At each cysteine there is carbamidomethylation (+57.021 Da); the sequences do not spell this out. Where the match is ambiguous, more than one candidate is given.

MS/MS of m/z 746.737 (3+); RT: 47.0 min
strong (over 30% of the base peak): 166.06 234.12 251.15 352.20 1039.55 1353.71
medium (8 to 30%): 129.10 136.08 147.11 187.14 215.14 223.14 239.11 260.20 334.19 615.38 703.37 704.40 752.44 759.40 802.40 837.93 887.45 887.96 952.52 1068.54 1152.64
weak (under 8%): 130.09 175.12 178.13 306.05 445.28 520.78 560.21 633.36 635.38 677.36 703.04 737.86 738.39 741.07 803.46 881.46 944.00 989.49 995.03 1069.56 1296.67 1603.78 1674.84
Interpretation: IHTIVASYGGSISAEHGIGQLK, near certain
Elemental formula: C99H160N28O31 | Explained intensity: 70% | Source protein: Oxidoreductase, FAD-binding (BruAb1_0429, Q57EV9) | Species: Brucella abortus | Order taken from the database: I1-H2, S7-Y8, G10-S11, A14-E15, G17-I18, G19-Q20
Ions assigned: 129.10 -> y1-H2O, 130.09 -> y1-NH3, 136.08 -> imm. Y, 147.11 -> y1, 187.14 -> internal TI-CO, 215.14 -> internal TI, 223.14 -> y4 2+, 239.11 -> internal HT, 251.15 -> b2, 260.20 -> y2, 334.19 -> b3-H2O, 352.20 -> b3, 445.28 -> y4, 615.38 -> y6, 635.38 -> b6, 677.36 -> y14 2+, 704.40 -> b7-H2O, 741.07 -> prec-NH3 3+, 752.44 -> y7, 802.40 -> y16 2+, 837.93 -> y17 2+, 887.45 -> y18 2+, 944.00 -> y19 2+, 952.52 -> y9, 1039.55 -> y10, 1068.54 -> b11-H2O, 1152.64 -> y11, 1296.67 -> y13, 1353.71 -> y14, 1603.78 -> y16, 1674.84 -> y17

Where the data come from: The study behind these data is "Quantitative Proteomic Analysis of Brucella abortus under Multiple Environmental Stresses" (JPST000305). The sample was sourced from Brucella abortus. Experimental condition: strain: 104-M; material: cells. Digestion of the proteins employed trypsin. Which instrument? Q Exactive.